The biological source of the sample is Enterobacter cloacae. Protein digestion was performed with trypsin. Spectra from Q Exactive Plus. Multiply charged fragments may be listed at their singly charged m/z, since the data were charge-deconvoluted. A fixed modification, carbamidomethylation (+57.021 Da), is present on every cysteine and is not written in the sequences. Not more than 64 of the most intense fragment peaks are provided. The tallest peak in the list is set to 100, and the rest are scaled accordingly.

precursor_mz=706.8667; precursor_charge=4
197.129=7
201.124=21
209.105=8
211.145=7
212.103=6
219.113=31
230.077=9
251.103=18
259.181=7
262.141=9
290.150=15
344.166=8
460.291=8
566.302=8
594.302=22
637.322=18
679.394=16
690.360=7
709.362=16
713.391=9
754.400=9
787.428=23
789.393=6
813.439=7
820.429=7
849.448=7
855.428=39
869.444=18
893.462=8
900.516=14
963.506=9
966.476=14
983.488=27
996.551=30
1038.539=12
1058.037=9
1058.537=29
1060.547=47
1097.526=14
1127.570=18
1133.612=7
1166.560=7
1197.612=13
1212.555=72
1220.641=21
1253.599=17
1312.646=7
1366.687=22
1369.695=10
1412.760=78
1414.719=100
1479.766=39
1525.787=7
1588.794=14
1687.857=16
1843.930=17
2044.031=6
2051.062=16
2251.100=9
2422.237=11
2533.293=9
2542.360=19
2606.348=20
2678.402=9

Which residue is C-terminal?
It is arginine (R).

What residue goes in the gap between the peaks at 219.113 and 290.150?
That is a gap of 71.037, so it matches alanine (A) (residue mass 71.037).

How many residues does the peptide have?
It contains 25 residues.

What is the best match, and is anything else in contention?
FAALVAHAQEVVLYDHPLQM[+15.9949]DLTAR (confidence 99%)

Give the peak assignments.
219.113 [b2] | 290.150 [b3] | 460.291 [y4] | 869.444 [y23^3+] | 963.506 [y8] | 996.551 [y9-CH4SO] | 1038.539 [b10] | 1058.037 [y18^2+] | 1060.547 [y9] | 1133.612 [y10-CH4SO] | 1197.612 [y10] | 1312.646 [y11] | 1588.794 [y13] | 1687.857 [y14] | 1843.930 [b17-H2O] | 2044.031 [y17] | 2051.062 [y18-CH4SO] | 2422.237 [y21] | 2542.360 [y23-CH4SO] | 2606.348 [y23]

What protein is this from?
Protein FdhE homolog (fdhE, A0A377LQ54), residues 56 to 80.

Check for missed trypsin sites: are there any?
None.

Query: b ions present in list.
b2, b3 and b10.